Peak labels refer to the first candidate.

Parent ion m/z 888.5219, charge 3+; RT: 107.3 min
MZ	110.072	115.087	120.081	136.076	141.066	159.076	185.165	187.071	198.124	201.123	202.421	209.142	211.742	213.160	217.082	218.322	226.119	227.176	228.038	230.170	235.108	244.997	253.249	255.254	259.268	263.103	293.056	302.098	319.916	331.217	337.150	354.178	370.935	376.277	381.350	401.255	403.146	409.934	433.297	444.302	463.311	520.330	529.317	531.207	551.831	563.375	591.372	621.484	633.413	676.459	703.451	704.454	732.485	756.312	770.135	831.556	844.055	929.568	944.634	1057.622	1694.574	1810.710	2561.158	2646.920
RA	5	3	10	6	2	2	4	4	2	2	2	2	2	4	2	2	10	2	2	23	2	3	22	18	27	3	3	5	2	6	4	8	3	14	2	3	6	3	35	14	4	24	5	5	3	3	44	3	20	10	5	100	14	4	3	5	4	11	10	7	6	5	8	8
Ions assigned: 376.28 y(1) | 433.30 y(2) | 520.33 y(3) | 633.41 y(4) | 732.49 y(5) | 831.56 y(6) | 944.63 y(7) | 331.22 b(1) | 444.30 b(2) | 591.37 b(3) | 704.45 b(4) | 929.57 b(6) | 1057.62 b(7) | 563.38 a(3) | 676.46 a(4) | 159.08 internal DA-CO | 185.17 internal LV-CO | 187.07 internal DA | 198.12 internal PQ-CO | 201.12 internal LS | 213.16 internal LV | 217.08 internal TD | 226.12 internal PQ | 227.18 internal IL | 235.11 internal DF-CO | 263.10 internal DF | 302.10 internal DAD | 354.18 internal PQQ | 403.15 internal TDAD | 120.08 imm. F | 230.17 intact tag
Suggested sequence: [TMT6plex]-TIFLPQQTDADFILVVLSGK[TMT6plex] - confident
Monoisotopic mass: 2662.5351 Da
Matched intensity: 69%
Precursor neutral mass: 2662.544 Da
Residues whose order the peaks leave open: P5-Q6, T8-I13

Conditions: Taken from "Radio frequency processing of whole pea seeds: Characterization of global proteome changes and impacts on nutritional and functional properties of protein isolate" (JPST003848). Material from Lathyrus oleraceus subsp. oleraceus was analysed. Recorded for this sample: material: seed protein isolate. Digestion was done with trypsin. Instrument used: Q Exactive.